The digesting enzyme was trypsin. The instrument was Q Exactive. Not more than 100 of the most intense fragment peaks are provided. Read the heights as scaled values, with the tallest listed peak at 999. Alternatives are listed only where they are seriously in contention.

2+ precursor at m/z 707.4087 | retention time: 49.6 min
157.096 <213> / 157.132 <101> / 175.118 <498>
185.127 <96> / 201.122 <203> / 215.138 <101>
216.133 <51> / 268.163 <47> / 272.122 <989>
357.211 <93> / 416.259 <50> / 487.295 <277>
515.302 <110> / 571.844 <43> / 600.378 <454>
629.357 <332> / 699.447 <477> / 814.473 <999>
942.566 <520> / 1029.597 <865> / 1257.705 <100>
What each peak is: 175.118 = y1, 416.259 = y3, 487.295 = y4, 600.378 = y5, 699.447 = y6, 814.473 = y7, 942.566 = y8, 1029.597 = y9, 515.302 = y9(2+), 571.844 = y10(2+), 1257.705 = y11, 629.357 = y11(2+), 157.096 = b2, 272.122 = b3, 157.132 = internal LA-28, 185.127 = internal LA, 201.122 = internal LS, 216.133 = internal SK
Proposed peptide: GVDLSKDVLALQR (0.99)
Elemental formula: C61H108N18O20 | Calculated monoisotopic mass: 1412.7987 Da | Error: +2.9 ppm | Backbone bonds with an ion: 10 of 12